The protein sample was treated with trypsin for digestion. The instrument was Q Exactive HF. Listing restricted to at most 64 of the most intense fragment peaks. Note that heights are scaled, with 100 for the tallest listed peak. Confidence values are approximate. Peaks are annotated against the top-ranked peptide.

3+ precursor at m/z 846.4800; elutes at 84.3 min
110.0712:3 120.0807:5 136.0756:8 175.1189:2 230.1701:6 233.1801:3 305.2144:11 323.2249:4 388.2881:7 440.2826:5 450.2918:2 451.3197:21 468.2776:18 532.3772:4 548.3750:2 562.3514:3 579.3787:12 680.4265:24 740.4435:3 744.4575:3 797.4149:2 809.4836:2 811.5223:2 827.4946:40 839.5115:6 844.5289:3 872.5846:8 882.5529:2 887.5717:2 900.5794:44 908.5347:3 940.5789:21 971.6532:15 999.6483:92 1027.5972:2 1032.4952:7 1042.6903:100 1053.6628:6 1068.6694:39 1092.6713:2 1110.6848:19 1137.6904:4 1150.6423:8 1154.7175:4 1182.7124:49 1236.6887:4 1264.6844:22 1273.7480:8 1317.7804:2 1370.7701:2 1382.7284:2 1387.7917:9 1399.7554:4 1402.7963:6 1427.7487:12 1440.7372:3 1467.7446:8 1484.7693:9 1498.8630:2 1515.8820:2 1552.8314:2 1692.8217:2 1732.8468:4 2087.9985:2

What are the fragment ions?
| m/z | ion |
|---|---|
| 451.3197 | y1 |
| 579.3787 | y2 |
| 680.4265 | y3 |
| 827.4946 | y4 |
| 940.5789 | y5 |
| 1053.6628 | y6 |
| 1110.6848 | y7 |
| 1273.7480 | y8 |
| 1387.7917 | y9 |
| 468.2776 | b1 |
| 900.5794 | b2 |
| 999.6483 | b3 |
| 1150.6423 | b4 |
| 1264.6844 | b5 |
| 1427.7487 | b6 |
| 1484.7693 | b7 |
| 562.3514 | y2-NH3 |
| 809.4836 | y4-H2O |
| 1092.6713 | y7-H2O |
| 1370.7701 | y9-NH3 |
| 1467.7446 | b7-NH3 |
| 440.2826 | a1 |
| 872.5846 | a2 |
| 971.6532 | a3 |
| 1236.6887 | a5 |
| 1399.7554 | a6 |
| 532.3772 | internal K[TMTpro]V |
| 797.4149 | internal K[TMTpro]VC[Trioxidation]N |
| 120.0807 | F immonium |
| 136.0756 | Y immonium |
| 305.2144 | tag ion |

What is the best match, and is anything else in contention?
[TMTpro]-YK[TMTpro]VC[Trioxidation]NYGLIFTQK[TMTpro]
Probability correct: 90%
Close rivals: none